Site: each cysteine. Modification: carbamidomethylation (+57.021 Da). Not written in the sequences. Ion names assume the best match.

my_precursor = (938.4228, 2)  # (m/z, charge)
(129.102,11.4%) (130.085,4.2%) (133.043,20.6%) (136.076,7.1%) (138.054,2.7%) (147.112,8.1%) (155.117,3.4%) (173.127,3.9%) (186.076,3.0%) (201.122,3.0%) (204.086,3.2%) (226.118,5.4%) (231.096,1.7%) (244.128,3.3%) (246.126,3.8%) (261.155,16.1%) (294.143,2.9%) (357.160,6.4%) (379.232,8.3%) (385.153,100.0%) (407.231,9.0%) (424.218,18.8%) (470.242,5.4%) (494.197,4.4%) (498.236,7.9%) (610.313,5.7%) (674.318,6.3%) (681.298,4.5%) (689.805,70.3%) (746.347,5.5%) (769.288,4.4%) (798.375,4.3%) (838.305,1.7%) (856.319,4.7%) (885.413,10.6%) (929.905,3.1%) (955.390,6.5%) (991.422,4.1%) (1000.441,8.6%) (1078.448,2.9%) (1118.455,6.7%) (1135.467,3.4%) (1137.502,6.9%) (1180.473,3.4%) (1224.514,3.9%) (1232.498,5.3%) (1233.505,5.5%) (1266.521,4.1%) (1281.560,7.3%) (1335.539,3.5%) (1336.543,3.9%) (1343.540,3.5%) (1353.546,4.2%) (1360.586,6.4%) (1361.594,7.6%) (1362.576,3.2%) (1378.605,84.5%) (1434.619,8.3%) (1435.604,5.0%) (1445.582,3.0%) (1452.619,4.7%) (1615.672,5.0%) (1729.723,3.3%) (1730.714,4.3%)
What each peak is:
147.112 → y1 +K
261.155 → y2 +N
424.218 → y3 +Y
610.313 → y5 +SV
798.375 → y7 +GM
885.413 → y8 +S
1000.441 → y9 +D
1137.502 → y10 +H
1224.514 → y11 +S
1281.560 → y12 +G
1378.605 → y13 +P
689.805 → y13(2+)
746.347 → y14(2+) +I
385.153 → b3 +(pyro)-QIC
498.236 → b4 +I
991.422 → b9
1078.448 → b10 +S
1135.467 → b11 +G
1266.521 → b12 +M
1353.546 → b13 +S
1452.619 → b14 +V
1615.672 → b15 +Y
1729.723 → b16 +N
129.102 → y1-H2O
130.085 → y1-NH3
244.128 → y2-NH3
1360.586 → y13-H2O
1361.594 → y13-NH3
681.298 → y13-NH3(2+)
1118.455 → b11-NH3
1335.539 → b13-H2O
1336.543 → b13-NH3
1434.619 → b14-H2O
1435.604 → b14-NH3
357.160 → a3
470.242 → a4
929.905 → p-NH3(2+)
494.197 → internal PGSHD
133.043 → imm. C(cam)
136.076 → imm. Y
1730.714 → b16 iso1
Ranking:
1) (pyro)-QICIPGSHDSGMSVYNK	99%
Modifications: cyclisation to pyroglutamate on the N-terminus
Chemical formula: C79H122N22O27S2
Calculated mass: 1874.8291 Da
Protein: Phosphatidylinositol diacylglycerol-lyase (NEZAVI_LOCUS3203, A0A9P0E645)
Observed mass: 1874.831 Da
Residues whose order the peaks leave open: Q1-C3

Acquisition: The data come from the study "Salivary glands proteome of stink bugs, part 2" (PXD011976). The sample under study is from Nezara viridula. Recorded for this sample: material: salivary glands; sex and stage: mature female; extract: soluble protein extract, trypsin digest. Digestion enzyme: trypsin. Measured on Q Exactive Plus.